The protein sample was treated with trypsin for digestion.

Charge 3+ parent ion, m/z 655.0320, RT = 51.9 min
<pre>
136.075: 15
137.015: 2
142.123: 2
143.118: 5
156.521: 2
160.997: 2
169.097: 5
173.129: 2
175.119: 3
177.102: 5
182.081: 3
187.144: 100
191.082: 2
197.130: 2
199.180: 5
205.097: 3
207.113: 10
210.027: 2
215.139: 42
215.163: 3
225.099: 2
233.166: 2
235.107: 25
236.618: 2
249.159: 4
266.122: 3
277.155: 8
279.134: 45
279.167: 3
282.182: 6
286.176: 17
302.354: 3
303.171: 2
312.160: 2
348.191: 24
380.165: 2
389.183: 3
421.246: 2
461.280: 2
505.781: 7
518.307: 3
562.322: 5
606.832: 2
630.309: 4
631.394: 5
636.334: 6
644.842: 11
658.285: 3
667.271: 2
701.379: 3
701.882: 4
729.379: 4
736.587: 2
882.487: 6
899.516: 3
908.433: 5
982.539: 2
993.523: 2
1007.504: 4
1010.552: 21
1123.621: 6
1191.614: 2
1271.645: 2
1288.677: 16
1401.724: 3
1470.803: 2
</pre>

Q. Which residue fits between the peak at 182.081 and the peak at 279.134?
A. The step is 97.053; proline (P) has residue mass 97.053 and matches it.

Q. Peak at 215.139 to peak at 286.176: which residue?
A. The residue mass of alanine (A) is 71.037, which matches the gap of 71.037.

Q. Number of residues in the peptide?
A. The peptide is 17 residues long.

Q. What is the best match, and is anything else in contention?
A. TLAYLLPAIVHINHQPY
Est. probability: 0.99
Not ruled out: none

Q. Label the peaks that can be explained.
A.
187.14	a(2)
279.13	y(2)
215.14	b(2)
235.11	int. AY
348.19	int. LAY
286.18	b(3)
1288.68	y(11)
136.08	imm Y
644.84	y(11)^2+
207.11	int. AY-CO
277.16	int. YL
282.18	int. LPA
636.33	y(11)-NH3^2+
908.43	y(7)
562.32	b(5)
169.10	int. PA
631.39	int. PAIVHI
249.16	int. YL-CO
1007.50	y(8)
701.88	y(12)^2+ 13C
389.18	y(3)-H2O
182.08	y(1)
518.31	int. PAIVH
701.38	y(12)^2+
266.12	int. HQ
1271.65	y(11)-NH3
380.17	int. NHQ
1191.61	y(10)
197.13	b(2)-H2O